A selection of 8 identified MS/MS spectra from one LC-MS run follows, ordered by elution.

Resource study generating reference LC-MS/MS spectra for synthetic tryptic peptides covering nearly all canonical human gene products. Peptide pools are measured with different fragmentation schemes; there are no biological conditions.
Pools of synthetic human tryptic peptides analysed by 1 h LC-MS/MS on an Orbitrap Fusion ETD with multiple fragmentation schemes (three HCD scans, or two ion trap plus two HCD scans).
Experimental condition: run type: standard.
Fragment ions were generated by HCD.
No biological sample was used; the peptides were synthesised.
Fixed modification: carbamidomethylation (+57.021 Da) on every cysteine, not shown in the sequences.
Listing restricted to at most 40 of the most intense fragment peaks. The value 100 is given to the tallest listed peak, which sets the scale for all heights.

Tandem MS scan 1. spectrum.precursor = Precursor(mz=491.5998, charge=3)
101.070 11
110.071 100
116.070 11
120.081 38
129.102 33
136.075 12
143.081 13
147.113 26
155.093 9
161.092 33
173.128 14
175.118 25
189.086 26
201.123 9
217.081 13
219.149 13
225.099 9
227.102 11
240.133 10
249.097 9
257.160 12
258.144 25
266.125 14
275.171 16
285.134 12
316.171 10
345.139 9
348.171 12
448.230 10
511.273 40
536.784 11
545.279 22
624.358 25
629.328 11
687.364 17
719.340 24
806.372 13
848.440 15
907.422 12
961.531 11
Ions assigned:
| m/z | ion |
|---|---|
| 175.118 | y1+ +R |
| 511.273 | y4+ +AQH |
| 624.358 | y5+ +L |
| 848.440 | y7+ +SH |
| 961.531 | y8+ +I |
| 687.364 | y11++ +FHQ |
| 536.784 | y9-NH3++ |
| 219.149 | a2+ |
| 101.070 | immonium Q |
| 110.071 | immonium H |
| 120.081 | immonium F |
Sequences that fit:
1. VFHQISHLAQHR (secure, 99%)
Order not shown by the fragments: F2-Q4, S6-H7, A9-H11

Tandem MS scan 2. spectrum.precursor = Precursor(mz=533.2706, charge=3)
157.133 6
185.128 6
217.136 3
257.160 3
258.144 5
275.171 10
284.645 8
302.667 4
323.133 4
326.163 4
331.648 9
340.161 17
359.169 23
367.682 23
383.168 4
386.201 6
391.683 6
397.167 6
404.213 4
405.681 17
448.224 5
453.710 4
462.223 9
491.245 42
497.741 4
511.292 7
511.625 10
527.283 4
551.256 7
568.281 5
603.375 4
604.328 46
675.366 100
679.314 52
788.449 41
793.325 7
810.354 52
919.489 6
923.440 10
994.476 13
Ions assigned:
| m/z | ion |
|---|---|
| 275.171 | y2+ +QK |
| 404.213 | y3+ +E |
| 491.245 | y4+ +S |
| 604.328 | y5+ +L |
| 302.667 | y5++ |
| 675.366 | y6+ +A |
| 788.449 | y7+ +L |
| 919.489 | y8+ +M |
| 551.256 | b5+ |
| 679.314 | b6+ +Q |
| 340.161 | b6++ |
| 810.354 | b7+ +M |
| 405.681 | b7++ |
| 923.440 | b8+ +L |
| 462.223 | b8++ |
| 994.476 | b9+ +A |
| 497.741 | b9++ |
| 257.160 | y2-H2O+ |
| 258.144 | y2-NH3+ |
| 386.201 | y3-H2O+ |
| 331.648 | b6-NH3++ |
| 793.325 | b7-NH3+ |
| 397.167 | b7-NH3++ |
| 453.710 | b8-NH3++ |
| 157.133 | int LA-CO |
| 185.128 | int LA |
Sequences that fit:
1. AVHDQQMLALSEQK (secure, 99%)
Order not shown by the fragments: A1-Q5, Q13-K14

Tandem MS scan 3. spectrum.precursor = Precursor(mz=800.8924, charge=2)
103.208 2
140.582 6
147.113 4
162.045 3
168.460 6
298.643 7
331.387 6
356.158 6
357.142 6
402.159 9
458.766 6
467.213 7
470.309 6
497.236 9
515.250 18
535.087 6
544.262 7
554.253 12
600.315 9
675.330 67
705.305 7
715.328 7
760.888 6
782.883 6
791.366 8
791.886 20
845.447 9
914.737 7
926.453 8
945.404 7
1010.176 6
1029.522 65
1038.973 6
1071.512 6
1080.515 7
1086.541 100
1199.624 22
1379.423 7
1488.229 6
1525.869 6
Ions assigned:
| m/z | ion |
|---|---|
| 147.113 | y1+ +K |
| 675.330 | y7+ |
| 845.447 | y9+ +GL |
| 1029.522 | y11+ +PS |
| 1086.541 | y12+ +G |
| 1199.624 | y13+ +L |
| 600.315 | y13++ |
| 402.159 | b5+ |
| 515.250 | b6+ +L |
| 926.453 | b11+ |
| 1080.515 | b13+ +PG |
| 497.236 | b6-H2O+ |
| 554.253 | b7-H2O+ |
| 791.886 | p-H2O++ |
Sequences that fit:
1. GESGALGPSGLPGSTGEK (probable, 90%)
Order not shown by the fragments: G1-A5, P8-S9, G10-L11, P12-G13, S14-E17

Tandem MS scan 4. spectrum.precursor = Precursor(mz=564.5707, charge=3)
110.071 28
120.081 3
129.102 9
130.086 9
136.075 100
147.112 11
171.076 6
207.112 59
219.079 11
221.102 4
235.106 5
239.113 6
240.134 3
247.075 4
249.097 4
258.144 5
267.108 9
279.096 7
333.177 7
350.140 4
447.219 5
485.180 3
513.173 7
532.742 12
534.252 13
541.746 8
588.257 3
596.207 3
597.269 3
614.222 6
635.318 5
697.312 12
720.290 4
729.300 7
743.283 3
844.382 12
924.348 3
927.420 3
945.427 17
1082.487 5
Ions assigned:
| m/z | ion |
|---|---|
| 147.112 | y1+ +K |
| 333.177 | y3+ +GE |
| 447.219 | y4+ +N |
| 534.252 | y5+ +S |
| 697.312 | y6+ +Y |
| 844.382 | y7+ +F |
| 945.427 | y8+ +T |
| 1082.487 | y9+ +H |
| 541.746 | y9++ |
| 729.300 | y12++ +DME |
| 235.106 | b2+ +AY |
| 129.102 | y1-H2O+ |
| 130.086 | y1-NH3+ |
| 258.144 | y2-H2O+ |
| 927.420 | y8-H2O+ |
| 532.742 | y9-H2O++ |
| 597.269 | y10-H2O++ |
| 720.290 | y12-H2O++ |
| 207.112 | a2+ |
| 219.079 | int DM-CO |
| 221.102 | int HT-H2O |
| 239.113 | int HT |
| 247.075 | int DM |
| 249.097 | int EH-H2O |
| 267.108 | int EH |
| 279.096 | int YD |
| 513.173 | int DMEH |
| 110.071 | immonium H |
| 120.081 | immonium F |
| 136.075 | immonium Y |
Sequences that fit:
1. AYDMEHTFYSNGEK (secure, 99%)
Order not shown by the fragments: A1-Y2, D3-E5, G12-E13

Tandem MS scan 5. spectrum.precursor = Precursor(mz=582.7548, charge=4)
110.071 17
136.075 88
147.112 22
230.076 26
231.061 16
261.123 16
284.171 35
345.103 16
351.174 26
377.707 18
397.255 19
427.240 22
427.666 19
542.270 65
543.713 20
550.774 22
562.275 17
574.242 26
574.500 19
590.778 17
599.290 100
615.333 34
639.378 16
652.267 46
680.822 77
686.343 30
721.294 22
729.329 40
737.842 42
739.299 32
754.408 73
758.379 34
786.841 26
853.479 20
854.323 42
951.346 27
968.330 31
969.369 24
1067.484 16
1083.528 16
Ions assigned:
| m/z | ion |
|---|---|
| 147.112 | y1+ +K |
| 284.171 | y2+ +H |
| 397.255 | y3+ +I |
| 639.378 | y5+ +EL |
| 754.408 | y6+ +D |
| 377.707 | y6++ |
| 853.479 | y7+ +V |
| 427.240 | y7++ |
| 1083.528 | y9+ +DD |
| 542.270 | y9++ |
| 599.290 | y10++ +N |
| 680.822 | y11++ +Y |
| 737.842 | y12++ +N |
| 351.174 | b3+ +NVH |
| 652.267 | b6+ +ADD |
| 739.299 | b7+ +S |
| 854.323 | b8+ +D |
| 427.666 | b8++ |
| 590.778 | y10-NH3++ |
| 729.329 | y12-NH3++ |
| 786.841 | y13-NH3++ |
| 721.294 | b7-H2O+ |
| 951.346 | b9-NH3+ |
| 230.076 | int DN |
| 231.061 | int DD |
| 345.103 | int NDD |
| 110.071 | immonium H |
| 136.075 | immonium Y |
Sequences that fit:
1. NVHADDSDNYNDDVDELIHK (secure, 99%)
Order not shown by the fragments: N1-H3, A4-D6, E16-L17

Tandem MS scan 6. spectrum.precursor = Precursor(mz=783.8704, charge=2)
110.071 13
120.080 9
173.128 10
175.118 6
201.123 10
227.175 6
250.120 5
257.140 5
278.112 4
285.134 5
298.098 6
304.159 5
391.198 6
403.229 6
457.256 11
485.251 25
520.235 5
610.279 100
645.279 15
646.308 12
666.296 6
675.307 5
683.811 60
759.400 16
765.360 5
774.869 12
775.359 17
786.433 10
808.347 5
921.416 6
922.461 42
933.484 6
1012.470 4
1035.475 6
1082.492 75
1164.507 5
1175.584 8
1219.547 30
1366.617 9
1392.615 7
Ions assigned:
| m/z | ion |
|---|---|
| 175.118 | y1+ +R |
| 304.159 | y2+ +E |
| 403.229 | y3+ +V |
| 646.308 | y5+ +NE |
| 759.400 | y6+ +I |
| 922.461 | y7+ +Y |
| 1082.492 | y8+ +C |
| 1219.547 | y9+ +H |
| 610.279 | y9++ |
| 1366.617 | y10+ +F |
| 683.811 | y10++ |
| 201.123 | b2+ +SL |
| 485.251 | b4+ +FH |
| 645.279 | b5+ +C |
| 808.347 | b6+ +Y |
| 921.416 | b7+ +I |
| 1035.475 | b8+ +N |
| 1164.507 | b9+ +E |
| 1392.615 | b11+ +VE |
| 675.307 | y10-NH3++ |
| 173.128 | a2+ |
| 457.256 | a4+ |
| 774.869 | p-H2O++ |
| 775.359 | p-NH3++ |
| 257.140 | int FH-CO |
| 285.134 | int FH |
| 298.098 | int HC |
| 391.198 | int YIN |
| 520.235 | int YINE |
| 110.071 | immonium H |
| 120.080 | immonium F |
Sequences that fit:
1. SLFHCYINEVER (secure, 99%)
Order not shown by the fragments: S1-L2

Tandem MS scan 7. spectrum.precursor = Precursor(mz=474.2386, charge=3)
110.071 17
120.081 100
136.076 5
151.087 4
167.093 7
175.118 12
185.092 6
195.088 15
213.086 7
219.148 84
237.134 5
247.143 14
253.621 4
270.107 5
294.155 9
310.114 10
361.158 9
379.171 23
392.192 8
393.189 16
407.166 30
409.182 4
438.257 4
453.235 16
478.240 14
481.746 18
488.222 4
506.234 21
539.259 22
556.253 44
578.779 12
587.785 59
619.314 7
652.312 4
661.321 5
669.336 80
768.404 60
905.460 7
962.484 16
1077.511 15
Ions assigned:
| m/z | ion |
|---|---|
| 175.118 | y1+ +R |
| 393.189 | y3+ +SM |
| 556.253 | y4+ +Y |
| 669.336 | y5+ +L |
| 768.404 | y6+ +V |
| 905.460 | y7+ +H |
| 453.235 | y7++ |
| 962.484 | y8+ +G |
| 481.746 | y8++ |
| 1077.511 | y9+ +D |
| 539.259 | y9++ |
| 587.785 | y10++ +P |
| 392.192 | y10+++ |
| 661.321 | y11++ +F |
| 247.143 | b2+ +VF |
| 652.312 | y5-NH3+ |
| 578.779 | y10-H2O++ |
| 219.148 | a2+ |
| 167.093 | int GH-CO |
| 185.092 | int PD-CO |
| 195.088 | int GH |
| 213.086 | int PD |
| 237.134 | int HV |
| 270.107 | int PDG |
| 294.155 | int GHV |
| 310.114 | int DGH |
| 407.166 | int PDGH |
| 409.182 | int DGHV |
| 506.234 | int PDGHV |
| 619.314 | int PDGHVL |
| 110.071 | immonium H |
| 120.081 | immonium F |
| 136.076 | immonium Y |
Sequences that fit:
1. VFPDGHVLYSMR (secure, 99%)
Order not shown by the fragments: S10-M11

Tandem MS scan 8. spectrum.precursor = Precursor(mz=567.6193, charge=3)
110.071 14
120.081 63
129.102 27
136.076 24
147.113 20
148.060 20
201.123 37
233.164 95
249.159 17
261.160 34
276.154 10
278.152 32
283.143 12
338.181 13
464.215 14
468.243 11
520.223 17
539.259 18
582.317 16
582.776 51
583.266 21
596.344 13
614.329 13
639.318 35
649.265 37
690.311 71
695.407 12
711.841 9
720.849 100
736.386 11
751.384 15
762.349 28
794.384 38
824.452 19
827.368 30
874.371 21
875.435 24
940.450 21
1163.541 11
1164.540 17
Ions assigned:
| m/z | ion |
|---|---|
| 147.113 | y1+ +K |
| 278.152 | y2+ +M |
| 464.215 | y4+ +GE |
| 690.311 | y6+ +PE |
| 827.368 | y7+ +H |
| 940.450 | y8+ +L |
| 539.259 | y9++ +H |
| 1164.540 | y10+ +S |
| 582.776 | y10++ |
| 639.318 | y11++ +L |
| 720.849 | y12++ +Y |
| 794.384 | y13++ +F |
| 261.160 | b2+ +LF |
| 129.102 | y1-H2O+ |
| 711.841 | y12-H2O++ |
| 233.164 | a2+ |
| 201.123 | int LS |
| 338.181 | int LSH |
| 110.071 | immonium H |
| 120.081 | immonium F |
| 136.076 | immonium Y |
Sequences that fit:
1. LFYLSHLHPEGEMK (secure, 99%)
Order not shown by the fragments: P9-E10, G11-E12
Probably co-isolated: DIKPQLELIEDEEK/3 at m/z 566.96, with y2+ 276.154, y4+ 520.223, y5+ 649.265, b6+ 695.407, y6+ 762.349, b7+ 824.452, y7+ 875.435